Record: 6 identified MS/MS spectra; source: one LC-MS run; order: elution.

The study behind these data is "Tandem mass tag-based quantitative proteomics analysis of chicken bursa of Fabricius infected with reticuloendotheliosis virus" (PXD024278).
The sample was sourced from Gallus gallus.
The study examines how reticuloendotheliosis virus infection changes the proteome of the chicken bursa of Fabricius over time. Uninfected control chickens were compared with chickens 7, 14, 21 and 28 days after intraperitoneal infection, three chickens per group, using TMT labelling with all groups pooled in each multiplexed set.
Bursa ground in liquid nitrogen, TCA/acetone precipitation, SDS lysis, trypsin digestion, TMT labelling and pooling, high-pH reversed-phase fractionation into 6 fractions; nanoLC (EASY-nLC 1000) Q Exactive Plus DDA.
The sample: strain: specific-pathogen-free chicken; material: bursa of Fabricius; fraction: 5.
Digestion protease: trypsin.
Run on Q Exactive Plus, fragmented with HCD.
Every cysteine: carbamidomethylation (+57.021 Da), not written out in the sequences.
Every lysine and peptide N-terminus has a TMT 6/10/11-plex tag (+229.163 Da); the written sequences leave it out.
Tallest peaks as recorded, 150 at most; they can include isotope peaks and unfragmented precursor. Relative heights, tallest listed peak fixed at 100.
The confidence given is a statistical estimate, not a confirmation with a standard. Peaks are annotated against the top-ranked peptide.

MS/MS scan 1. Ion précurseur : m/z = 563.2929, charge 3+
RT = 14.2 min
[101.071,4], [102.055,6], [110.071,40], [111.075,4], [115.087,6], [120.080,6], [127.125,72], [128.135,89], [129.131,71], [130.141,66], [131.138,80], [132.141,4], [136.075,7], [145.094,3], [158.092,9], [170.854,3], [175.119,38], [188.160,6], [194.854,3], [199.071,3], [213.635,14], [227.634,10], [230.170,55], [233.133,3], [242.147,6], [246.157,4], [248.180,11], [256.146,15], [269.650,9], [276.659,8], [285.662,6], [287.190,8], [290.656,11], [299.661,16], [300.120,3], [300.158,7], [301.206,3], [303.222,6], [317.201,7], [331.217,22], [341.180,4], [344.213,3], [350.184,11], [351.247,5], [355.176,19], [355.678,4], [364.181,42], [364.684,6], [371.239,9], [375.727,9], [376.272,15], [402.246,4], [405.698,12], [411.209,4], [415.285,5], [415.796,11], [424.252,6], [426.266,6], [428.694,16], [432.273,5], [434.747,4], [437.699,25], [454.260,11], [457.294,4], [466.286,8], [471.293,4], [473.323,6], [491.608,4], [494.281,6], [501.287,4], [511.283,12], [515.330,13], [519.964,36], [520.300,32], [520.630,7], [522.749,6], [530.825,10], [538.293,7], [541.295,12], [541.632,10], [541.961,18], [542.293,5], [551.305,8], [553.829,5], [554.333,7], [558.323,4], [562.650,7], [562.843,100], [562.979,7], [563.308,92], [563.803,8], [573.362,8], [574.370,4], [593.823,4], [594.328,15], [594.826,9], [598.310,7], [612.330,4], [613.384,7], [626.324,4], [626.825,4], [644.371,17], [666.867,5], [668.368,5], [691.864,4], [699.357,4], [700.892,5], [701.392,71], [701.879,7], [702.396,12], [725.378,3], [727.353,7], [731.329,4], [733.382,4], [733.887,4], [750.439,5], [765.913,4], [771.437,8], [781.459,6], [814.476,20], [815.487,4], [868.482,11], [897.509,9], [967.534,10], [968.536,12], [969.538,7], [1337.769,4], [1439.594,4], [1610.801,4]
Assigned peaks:
y1 175.119
y3 402.246
y4 515.330
y5 644.371
y6 701.392
y7 814.476
b1 317.201
b2 454.260
b2++ 227.634
b3 511.283
b3++ 256.146
b4 598.310
b4++ 299.661
b5 727.353
b5++ 364.181
b6++ 437.699
b8++ 522.749
y1-NH3 158.092
y8-CH4SO 897.509
b4-H2O++ 290.656
b5-H2O++ 355.176
b6-H2O++ 428.694
a2 426.266
a5 699.357
precursor-CH4SO+++ 541.961
int. LQ 242.147
Imm-Q 101.071
Imm-E 102.055
Imm-H 110.071
intact tag 230.170
tag reporter 127.125
tag reporter 128.135
tag reporter 129.131
tag reporter 130.141
tag reporter 131.138
Imm-H isotope 111.075
tag reporter isotope 132.141
b5-H2O++ isotope 355.678
b5++ isotope 364.684
precursor-CH4SO+++ isotope 542.293
y6 isotope 702.396
y7 isotope 815.487
ID: SHGSEM[Oxidation]IGELQVR
Probability: 99%
Formula: C67[13C]4H119N20[15N]O24S; Precursor mass error: +0.4 ppm; Matched intensity: 54%; Backbone bonds with an ion: 11 of 12; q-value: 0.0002

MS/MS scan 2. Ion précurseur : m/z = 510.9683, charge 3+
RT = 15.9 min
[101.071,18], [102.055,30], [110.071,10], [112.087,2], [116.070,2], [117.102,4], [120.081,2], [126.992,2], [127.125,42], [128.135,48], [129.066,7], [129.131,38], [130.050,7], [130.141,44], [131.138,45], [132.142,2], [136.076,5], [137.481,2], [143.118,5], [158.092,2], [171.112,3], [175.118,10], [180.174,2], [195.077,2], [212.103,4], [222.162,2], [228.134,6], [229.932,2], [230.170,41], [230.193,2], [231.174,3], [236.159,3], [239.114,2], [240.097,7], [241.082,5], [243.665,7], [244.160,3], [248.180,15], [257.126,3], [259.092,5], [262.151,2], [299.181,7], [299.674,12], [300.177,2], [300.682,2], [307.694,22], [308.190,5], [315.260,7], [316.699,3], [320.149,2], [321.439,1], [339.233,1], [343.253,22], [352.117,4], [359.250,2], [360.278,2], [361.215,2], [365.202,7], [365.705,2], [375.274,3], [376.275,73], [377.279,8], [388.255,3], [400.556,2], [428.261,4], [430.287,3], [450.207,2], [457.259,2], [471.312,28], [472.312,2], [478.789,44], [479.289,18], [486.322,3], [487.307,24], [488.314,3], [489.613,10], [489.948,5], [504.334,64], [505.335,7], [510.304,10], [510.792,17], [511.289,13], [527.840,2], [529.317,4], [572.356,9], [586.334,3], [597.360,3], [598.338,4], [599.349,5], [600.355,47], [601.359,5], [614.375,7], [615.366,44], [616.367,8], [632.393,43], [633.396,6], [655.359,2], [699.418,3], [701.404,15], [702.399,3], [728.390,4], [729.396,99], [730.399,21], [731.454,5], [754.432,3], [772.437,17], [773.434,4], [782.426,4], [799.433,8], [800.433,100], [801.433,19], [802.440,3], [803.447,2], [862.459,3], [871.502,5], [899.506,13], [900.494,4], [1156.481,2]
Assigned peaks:
y1 376.275
y2 504.334
y3 632.393
y3++ 316.699
y4 731.454
b1 343.253
b2 471.312
b3 600.355
b4 729.396
b5 800.433
b6 899.506
y1-NH3 359.250
y2-H2O 486.322
y2-NH3 487.307
y2-NH3++ 244.160
y3-NH3 615.366
y3-NH3++ 308.190
b5-H2O 782.426
a1 315.260
a3 572.356
a4 701.404
a5 772.437
a6 871.502
int. AV-CO 143.118
int. AV 171.112
int. VQ 228.134
int. EE-H2O 241.082
int. QQ 257.126
int. EE 259.092
Imm-Q 101.071
Imm-E 102.055
intact tag 230.170
tag reporter 127.125
tag reporter 128.135
tag reporter 129.131
tag reporter 130.141
tag reporter 131.138
tag reporter isotope 132.142
intact tag isotope 231.174
y1 isotope 377.279
b2 isotope 472.312
y2-NH3 isotope 488.314
y2 isotope 505.335
b3 isotope 601.359
y3-NH3 isotope 616.367
y3 isotope 633.396
b4 isotope 730.399
a5 isotope 773.434
b5 isotope 801.433
b5 2nd isotope 802.440
b5 3rd isotope 803.447
ID: LQEEAVQQK
Probability: 99%
Formula: C61[13C]8H117N15[15N]2O21; Precursor mass error: +0.8 ppm; Matched intensity: 74%; Backbone bonds with an ion: 8 of 8; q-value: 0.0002

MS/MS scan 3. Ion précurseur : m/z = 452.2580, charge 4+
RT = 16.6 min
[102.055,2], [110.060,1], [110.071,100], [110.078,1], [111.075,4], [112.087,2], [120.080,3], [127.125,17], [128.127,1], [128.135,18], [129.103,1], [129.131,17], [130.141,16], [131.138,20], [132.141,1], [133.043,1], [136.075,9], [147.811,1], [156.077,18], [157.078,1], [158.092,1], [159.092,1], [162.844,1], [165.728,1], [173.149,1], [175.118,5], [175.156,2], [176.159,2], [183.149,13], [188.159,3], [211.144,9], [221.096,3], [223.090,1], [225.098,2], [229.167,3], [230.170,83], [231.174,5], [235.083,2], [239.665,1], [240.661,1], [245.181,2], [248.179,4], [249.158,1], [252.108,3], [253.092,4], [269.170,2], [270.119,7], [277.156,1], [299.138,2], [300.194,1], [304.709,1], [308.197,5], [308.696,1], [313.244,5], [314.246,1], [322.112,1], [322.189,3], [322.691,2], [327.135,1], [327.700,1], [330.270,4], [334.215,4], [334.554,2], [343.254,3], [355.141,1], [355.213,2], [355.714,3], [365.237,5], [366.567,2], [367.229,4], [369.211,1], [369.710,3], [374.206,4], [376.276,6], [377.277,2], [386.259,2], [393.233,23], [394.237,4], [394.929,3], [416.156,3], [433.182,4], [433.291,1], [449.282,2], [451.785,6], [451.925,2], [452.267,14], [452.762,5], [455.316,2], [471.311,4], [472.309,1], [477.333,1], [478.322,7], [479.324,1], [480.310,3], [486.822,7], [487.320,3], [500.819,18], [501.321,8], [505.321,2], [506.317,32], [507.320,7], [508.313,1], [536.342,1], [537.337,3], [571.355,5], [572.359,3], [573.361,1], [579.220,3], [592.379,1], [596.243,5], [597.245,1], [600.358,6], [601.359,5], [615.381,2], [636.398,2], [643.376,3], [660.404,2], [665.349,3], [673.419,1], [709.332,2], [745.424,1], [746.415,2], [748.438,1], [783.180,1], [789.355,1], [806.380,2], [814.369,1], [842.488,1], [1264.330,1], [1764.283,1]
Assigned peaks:
y1 156.077
y2 270.119
y3 433.182
y4 596.243
y5 709.332
y6 806.380
b1 393.233
b2 506.317
b3 643.376
b3++ 322.189
b4++ 500.819
b4+++ 334.215
b5+++ 366.567
y2-H2O 252.108
y2-NH3 253.092
y3-NH3 416.156
y4-NH3 579.220
y6-NH3 789.355
a1 365.237
a2 478.322
a3 615.381
int. PL-CO 183.149
int. PL 211.144
int. LY-CO 249.158
int. LY 277.156
int. YY-CO 299.138
int. YY 327.135
int. PLY 374.206
int. KP 455.316
int. HKP 592.379
Imm-H 110.071
Imm-Y 136.075
intact tag 230.170
tag reporter 127.125
tag reporter 128.127
tag reporter 128.135
tag reporter 129.131
tag reporter 130.141
tag reporter 131.138
Imm-H isotope 111.075
tag reporter isotope 132.141
y1 isotope 157.078
intact tag isotope 231.174
b3++ isotope 322.691
b1 isotope 394.237
a2 isotope 479.324
b4++ isotope 501.321
b2 isotope 507.320
y4 isotope 597.245
ID: YIHKPLYYNH
Probability: 99%
Formula: C82[13C]8H130N18[15N]2O19; Precursor mass error: -0.1 ppm; Matched intensity: 71%; Backbone bonds with an ion: 9 of 9; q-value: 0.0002

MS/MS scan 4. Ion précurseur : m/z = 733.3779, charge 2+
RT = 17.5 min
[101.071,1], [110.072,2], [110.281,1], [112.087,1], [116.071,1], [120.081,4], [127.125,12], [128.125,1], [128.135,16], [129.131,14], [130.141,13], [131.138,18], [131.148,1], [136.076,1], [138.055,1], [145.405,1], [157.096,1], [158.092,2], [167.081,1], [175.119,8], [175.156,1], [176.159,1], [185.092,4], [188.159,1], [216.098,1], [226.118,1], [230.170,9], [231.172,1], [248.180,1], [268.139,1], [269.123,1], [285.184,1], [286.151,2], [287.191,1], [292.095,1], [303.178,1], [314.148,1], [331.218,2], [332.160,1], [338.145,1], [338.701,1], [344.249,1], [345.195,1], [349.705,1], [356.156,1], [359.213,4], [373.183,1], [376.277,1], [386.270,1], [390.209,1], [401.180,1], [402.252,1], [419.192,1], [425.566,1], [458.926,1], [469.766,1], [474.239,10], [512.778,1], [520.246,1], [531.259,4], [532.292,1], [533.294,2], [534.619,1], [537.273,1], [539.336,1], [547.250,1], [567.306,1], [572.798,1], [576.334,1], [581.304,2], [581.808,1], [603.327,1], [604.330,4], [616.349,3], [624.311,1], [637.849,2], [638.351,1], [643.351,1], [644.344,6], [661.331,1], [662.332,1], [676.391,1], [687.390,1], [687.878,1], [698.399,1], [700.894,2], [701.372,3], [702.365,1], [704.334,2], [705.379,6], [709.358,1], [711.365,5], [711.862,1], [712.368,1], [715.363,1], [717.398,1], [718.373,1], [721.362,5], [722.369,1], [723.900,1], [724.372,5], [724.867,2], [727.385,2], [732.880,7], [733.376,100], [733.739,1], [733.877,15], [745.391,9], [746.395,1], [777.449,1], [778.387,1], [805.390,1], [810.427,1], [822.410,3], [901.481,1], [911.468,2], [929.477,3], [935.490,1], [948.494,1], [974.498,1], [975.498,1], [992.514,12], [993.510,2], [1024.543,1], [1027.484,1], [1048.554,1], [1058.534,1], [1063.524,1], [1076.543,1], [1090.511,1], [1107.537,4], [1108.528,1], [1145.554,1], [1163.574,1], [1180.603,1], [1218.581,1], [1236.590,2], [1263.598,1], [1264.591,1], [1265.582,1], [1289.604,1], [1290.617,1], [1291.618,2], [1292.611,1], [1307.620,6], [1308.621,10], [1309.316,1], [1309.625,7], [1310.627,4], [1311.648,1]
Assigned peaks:
y1 175.119
y2 303.178
y3 390.209
y4 537.273
y5 624.311
y6 721.362
y7 822.410
y8 935.490
y9 992.514
y10 1107.537
b1 359.213
b2 474.239
b3 531.259
b4 644.344
b5 745.391
b7 929.477
b8 1076.543
b9 1163.574
y1-NH3 158.092
y2-NH3 286.151
y3-NH3 373.183
y4-NH3 520.246
y6-NH3 704.334
y7-NH3 805.390
y9-H2O 974.498
y10-NH3 1090.511
b5-H2O 727.385
b7-H2O 911.468
b8-H2O 1058.534
a1 331.218
a4 616.349
a5 717.398
a7 901.481
a8 1048.554
precursor-H2O++ 724.372
precursor++ 733.376
int. PS-CO 157.096
int. PS-H2O 167.081
int. PS 185.092
int. SQ 216.098
int. PSF-H2O 314.148
int. PSF 332.160
int. PSFS 419.192
int. PSFSQ 547.250
Imm-Q 101.071
Imm-R-NH3 112.087
Imm-F 120.081
intact tag 230.170
tag reporter 127.125
tag reporter 128.125
tag reporter 128.135
tag reporter 129.131
tag reporter 130.141
tag reporter 131.138
tag reporter 131.148
intact tag isotope 231.172
y6 isotope 722.369
precursor++ isotope 733.877
b5 isotope 746.395
y9-H2O isotope 975.498
y9 isotope 993.510
ID: EDGITPSFSQR
Probability: 99%
Formula: C60[13C]4H101N16[15N]O22; Precursor mass error: +0.1 ppm; Matched intensity: 73%; Backbone bonds with an ion: 10 of 10; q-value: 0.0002

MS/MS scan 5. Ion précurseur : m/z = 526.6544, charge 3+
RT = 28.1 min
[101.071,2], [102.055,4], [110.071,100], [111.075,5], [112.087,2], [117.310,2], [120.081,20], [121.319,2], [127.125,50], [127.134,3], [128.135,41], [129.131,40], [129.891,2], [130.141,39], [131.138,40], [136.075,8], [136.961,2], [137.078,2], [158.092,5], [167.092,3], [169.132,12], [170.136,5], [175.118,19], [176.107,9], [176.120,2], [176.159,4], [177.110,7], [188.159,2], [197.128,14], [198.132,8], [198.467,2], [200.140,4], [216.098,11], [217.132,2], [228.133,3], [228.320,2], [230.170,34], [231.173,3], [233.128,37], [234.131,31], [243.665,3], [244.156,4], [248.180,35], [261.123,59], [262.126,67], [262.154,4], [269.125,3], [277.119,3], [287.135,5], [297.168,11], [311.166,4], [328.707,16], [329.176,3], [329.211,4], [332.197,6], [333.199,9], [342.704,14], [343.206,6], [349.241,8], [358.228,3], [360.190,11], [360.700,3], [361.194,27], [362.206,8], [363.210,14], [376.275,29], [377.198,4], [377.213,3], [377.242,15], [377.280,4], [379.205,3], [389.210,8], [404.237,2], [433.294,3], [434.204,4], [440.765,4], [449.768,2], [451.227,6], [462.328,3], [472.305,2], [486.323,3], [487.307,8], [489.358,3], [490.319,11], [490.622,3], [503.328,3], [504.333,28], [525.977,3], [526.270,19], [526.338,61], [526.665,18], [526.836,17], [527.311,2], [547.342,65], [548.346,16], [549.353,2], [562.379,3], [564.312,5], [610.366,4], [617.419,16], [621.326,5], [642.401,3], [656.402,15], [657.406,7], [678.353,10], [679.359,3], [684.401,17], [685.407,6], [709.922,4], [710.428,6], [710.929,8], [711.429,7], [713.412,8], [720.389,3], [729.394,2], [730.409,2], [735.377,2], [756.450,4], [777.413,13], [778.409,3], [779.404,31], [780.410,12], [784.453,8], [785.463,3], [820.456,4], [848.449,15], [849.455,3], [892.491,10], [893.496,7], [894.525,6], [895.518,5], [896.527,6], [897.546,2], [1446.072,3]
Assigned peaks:
y1 376.275
y2 504.333
y3 617.419
b1 377.198
b3 621.326
b4 720.389
b5 777.413
b6 848.449
y2-H2O 486.323
y2-NH3 487.307
y2-NH3++ 244.156
b5-CH4SO 713.412
b6-CH4SO 784.453
a6 820.456
Imm-Q 101.071
Imm-F 120.081
intact tag 230.170
tag reporter 127.125
tag reporter 127.134
tag reporter 128.135
tag reporter 129.131
tag reporter 130.141
tag reporter 131.138
intact tag isotope 231.173
b5 isotope 778.409
b6-CH4SO isotope 785.463
b6 isotope 849.455
ID: M[Oxidation]PFVGAIIQK
Probability: 90%
Formula: C68[13C]8H126N14[15N]2O17S; Precursor mass error: -0.2 ppm; Matched intensity: 28%; Backbone bonds with an ion: 8 of 9; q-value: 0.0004

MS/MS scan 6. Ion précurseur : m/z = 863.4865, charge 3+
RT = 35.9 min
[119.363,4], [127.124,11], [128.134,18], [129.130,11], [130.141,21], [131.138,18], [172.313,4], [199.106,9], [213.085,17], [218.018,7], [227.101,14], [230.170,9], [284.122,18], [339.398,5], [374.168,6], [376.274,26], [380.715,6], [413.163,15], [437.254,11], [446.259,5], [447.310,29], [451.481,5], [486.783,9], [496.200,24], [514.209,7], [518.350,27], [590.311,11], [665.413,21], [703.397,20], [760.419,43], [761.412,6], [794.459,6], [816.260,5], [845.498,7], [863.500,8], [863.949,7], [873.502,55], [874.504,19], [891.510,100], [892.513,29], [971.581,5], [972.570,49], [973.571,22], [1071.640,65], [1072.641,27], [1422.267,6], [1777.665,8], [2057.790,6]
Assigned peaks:
y1 376.274
y2 447.310
y3 518.350
y4 665.413
y5 794.459
y6 891.510
y6++ 446.259
b3 590.311
b4 703.397
b5 760.419
b6 873.502
b7 972.570
b8 1071.640
y6-H2O++ 437.254
int. PE-CO 199.106
int. PD 213.085
int. PE 227.101
int. PDA 284.122
int. PEF 374.168
int. PDAE 413.163
int. PDAET 514.209
intact tag 230.170
tag reporter 127.124
tag reporter 128.134
tag reporter 129.130
tag reporter 130.141
tag reporter 131.138
b6 isotope 874.504
y6 isotope 892.513
b7 isotope 973.571
b8 isotope 1072.641
ID: SCLIGIVVPDAETLPEFAAK
Probability: 99%
Formula: C112[13C]8H196N24[15N]2O34S; Precursor mass error: +1.5 ppm; Matched intensity: 86%; Backbone bonds with an ion: 12 of 19; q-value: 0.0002